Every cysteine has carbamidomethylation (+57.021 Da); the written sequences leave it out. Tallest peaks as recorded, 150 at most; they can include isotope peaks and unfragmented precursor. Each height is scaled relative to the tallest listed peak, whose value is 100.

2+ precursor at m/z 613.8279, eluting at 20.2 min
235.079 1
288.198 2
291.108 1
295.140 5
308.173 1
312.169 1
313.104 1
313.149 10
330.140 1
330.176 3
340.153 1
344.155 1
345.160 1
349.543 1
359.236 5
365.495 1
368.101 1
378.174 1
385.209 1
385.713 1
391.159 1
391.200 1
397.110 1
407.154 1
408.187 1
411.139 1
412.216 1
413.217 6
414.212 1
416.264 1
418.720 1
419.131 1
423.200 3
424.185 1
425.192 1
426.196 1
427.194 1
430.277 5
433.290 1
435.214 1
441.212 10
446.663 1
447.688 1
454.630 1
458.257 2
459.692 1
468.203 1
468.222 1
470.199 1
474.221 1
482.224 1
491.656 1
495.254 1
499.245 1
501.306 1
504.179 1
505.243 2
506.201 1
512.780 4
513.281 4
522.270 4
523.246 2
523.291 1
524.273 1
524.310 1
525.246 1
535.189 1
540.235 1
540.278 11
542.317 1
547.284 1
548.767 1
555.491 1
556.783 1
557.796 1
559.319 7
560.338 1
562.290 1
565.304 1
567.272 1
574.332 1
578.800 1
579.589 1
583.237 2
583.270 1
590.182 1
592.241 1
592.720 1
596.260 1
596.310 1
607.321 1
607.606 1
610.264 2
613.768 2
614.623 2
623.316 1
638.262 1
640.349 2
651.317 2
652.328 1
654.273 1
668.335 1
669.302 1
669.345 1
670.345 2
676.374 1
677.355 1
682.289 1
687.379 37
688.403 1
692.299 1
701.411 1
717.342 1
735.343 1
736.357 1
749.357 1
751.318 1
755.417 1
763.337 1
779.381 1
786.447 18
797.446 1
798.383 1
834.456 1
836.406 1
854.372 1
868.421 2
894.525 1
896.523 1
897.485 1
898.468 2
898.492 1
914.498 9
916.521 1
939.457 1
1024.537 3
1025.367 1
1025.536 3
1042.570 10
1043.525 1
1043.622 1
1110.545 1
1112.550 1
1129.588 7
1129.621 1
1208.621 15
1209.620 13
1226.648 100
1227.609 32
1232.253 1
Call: PSQQVQEAALR
Confidence: 99%
Lower-ranked matches: none close
Elemental formula: C51H87N17O18
Calculated mass: 1225.6415 Da
Mass error: -0.2 ppm
Bonds covered: 9 of 10
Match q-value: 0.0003
From protein: NAD-specific glutamate dehydrogenase GdhZ (gdhZ, A0A0H3C571)
Species: Caulobacter vibrioides
Measured neutral mass: 1225.641 Da
Specificity: one end was not made by the enzyme
Order taken from the database: L10-R11
Annotation:
288.198  y2
295.140  b3-H2O
313.149  b3
344.155  internal SQQ
359.236  y3
385.209  y7-NH3++
413.217  a4
423.200  b4-H2O
424.185  b4-NH3
430.277  y4
441.212  b4
512.780  y9-H2O++
513.281  y9-NH3++
522.270  b5-H2O
523.246  b5-NH3
540.278  b5
556.783  y10-NH3++
559.319  y5
565.304  y10++
651.317  b6-NH3
668.335  b6
670.345  y6-NH3
687.379  y6
779.381  b7-H2O
786.447  y7
868.421  b8
897.485  y8-NH3
898.492  y8-NH3 iso1
914.498  y8
939.457  b9
1024.537  y9-H2O
1025.536  y9-H2O iso1
1042.570  y9
1112.550  y10-NH3
1129.588  y10
1226.648  precursor

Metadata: Organism: Caulobacter vibrioides NA1000. The sample: strain: NA1000; material: whole cells. Enzyme: trypsin. Mass spectrometer used: timsTOF Pro.